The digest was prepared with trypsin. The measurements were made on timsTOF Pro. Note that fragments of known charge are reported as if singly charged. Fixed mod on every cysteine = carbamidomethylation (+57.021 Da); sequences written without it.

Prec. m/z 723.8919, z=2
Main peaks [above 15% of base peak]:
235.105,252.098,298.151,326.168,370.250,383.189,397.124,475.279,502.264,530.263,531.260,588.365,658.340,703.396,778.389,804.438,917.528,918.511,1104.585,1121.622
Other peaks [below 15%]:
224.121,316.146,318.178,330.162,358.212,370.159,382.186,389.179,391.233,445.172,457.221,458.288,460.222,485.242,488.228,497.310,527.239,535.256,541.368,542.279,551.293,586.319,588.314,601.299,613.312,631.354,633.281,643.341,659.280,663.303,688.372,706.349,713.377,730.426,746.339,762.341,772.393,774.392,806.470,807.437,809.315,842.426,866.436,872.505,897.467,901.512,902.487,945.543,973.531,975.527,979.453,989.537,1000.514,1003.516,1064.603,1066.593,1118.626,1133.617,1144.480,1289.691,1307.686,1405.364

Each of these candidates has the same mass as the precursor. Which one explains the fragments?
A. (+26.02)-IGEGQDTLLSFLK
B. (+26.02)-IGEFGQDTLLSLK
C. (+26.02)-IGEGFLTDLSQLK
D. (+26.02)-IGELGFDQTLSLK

(+26.02)-IGEGFLTDLSQLK, listed as C. Match counts for b and y ions: 5 for A, 5 for B, 12 for C and 5 for D.

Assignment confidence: 90%
Fragment assignments:
  318.178 GFL internal
  326.168 b3
  330.162 LTD internal
  383.189 b4
  475.279 y4
  502.264 a5
  530.263 b5
  588.365 y5
  643.341 b6
  703.396 y6
  804.438 y7
  917.528 y8
  1064.603 y9
  1104.585 y10-NH3
  1121.622 y10
  1289.691 y12-H2O
  1307.686 y12